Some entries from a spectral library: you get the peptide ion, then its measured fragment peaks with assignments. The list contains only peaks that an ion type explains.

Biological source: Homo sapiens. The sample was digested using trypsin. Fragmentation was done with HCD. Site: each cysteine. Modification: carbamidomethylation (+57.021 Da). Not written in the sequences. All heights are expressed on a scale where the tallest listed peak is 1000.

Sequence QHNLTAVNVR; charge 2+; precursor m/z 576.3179
- 84.045[51] (imm Q-NH3)
- 86.097[161] (imm L/I)
- 101.071[59] (a1)
- 110.072[349] (imm H)
- 158.093[67] (y1-NH3)
- 175.119[273] (y1)
- 248.115[406] (b2-H2O)
- 249.098[731] (b2-NH3)
- 266.125[216] (b2)
- 362.157[172] (b3-H2O)
- 363.142[563] (b3-NH3)
- 388.229[141] (y3)
- 475.239[58] (b4-H2O)
- 476.227[167] (b4-NH3)
- 487.300[82] (y4)
- 503.773[53] (y9-NH3++)
- 512.284[162] (y9++)
- 558.338[347] (y5)
- 567.312[823] (parent-H2O++)
- 659.386[653] (y6)
- 772.477[461] (y7)
- 886.513[1000] (y8)
Confidence: 0.99

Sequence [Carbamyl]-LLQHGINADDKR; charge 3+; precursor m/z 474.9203
- 101.072[83] (imm Q)
- 110.072[491] (imm H)
- 129.102[1000] (a1)
- 157.097[282] (b1)
- 175.119[441] (y1)
- 195.088[93] (internal-HG)
- 209.624[112] (y3++)
- 303.214[792] (y2)
- 418.242[117] (y3)
- 513.260[217] (y9++)
- 533.264[114] (y4)
- 568.282[67] (y10-H2O++)
- 568.779[106] (y10-NH3++)
- 592.324[76] (b5)
- 604.305[124] (y5)
- 701.317[73] (y6-NH3)
- 718.346[220] (y6)
- 871.424[70] (y8-NH3)
- 888.452[244] (y8)
Confidence: 0.99

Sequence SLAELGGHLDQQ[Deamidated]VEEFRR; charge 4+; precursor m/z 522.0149
- 173.092[176] (internal-AE-CO)
- 173.129[1000] (a2)
- 175.119[121] (y1)
- 185.129[28] (internal-LA)
- 201.087[214] (internal-AE)
- 201.124[218] (b2)
- 239.648[51] (y3++)
- 251.151[31] (internal-HL)
- 252.109[81] (internal-GGH)
- 365.193[56] (internal-LGGH)
- 418.225[93] (y6++)
- 478.289[27] (y3)
- 482.749[29] (y7++)
- 486.576[143] (y11+++)
- 505.588[30] (y12+++)
- 524.591[124] (y13+++)
- 538.268[37] (y8-NH3++)
- 546.775[214] (y8++)
- 562.285[155] (y14+++)
- 604.289[186] (y9++)
- 605.302[29] (y15+++)
- 628.979[41] (y16+++)
- 660.831[236] (y10++)
- 757.871[86] (y12++)
- 777.871[38] (y13-NH3++)
- 786.382[426] (y13++)
Confidence: 0.85
Also possible: SLAELGGHLDQ[Deamidated]QVEEFRR, probability 0.15

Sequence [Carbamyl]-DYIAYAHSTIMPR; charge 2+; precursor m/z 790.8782
- 255.145[70] (y2-NH3)
- 272.171[202] (y2)
- 294.108[55] (a2)
- 322.103[887] (b2)
- 348.191[57] (internal-YIA)
- 403.211[167] (y3)
- 407.192[159] (a3)
- 412.216[38] (y7-H2O++)
- 421.220[157] (y7++)
- 435.186[844] (b3)
- 456.738[75] (y8++)
- 506.224[677] (b4)
- 516.294[61] (y4)
- 538.270[211] (y9++)
- 573.789[320] (y10++)
- 617.346[145] (y5)
- 630.330[190] (y11++)
- 669.285[158] (b5)
- 704.374[487] (y6)
- 711.861[227] (y12++)
- 740.321[51] (b6)
- 781.871[103] (parent-H2O++)
- 782.361[142] (parent-NH3++)
- 841.432[868] (y7)
- 877.375[71] (b7)
- 912.469[838] (y8)
- 964.407[44] (b8)
- 1075.532[807] (y9)
- 1146.570[1000] (y10)
- 1160.535[47] (b10-H2O)
- 1259.657[98] (y11)
- 1309.578[70] (b11)
Confidence: 0.99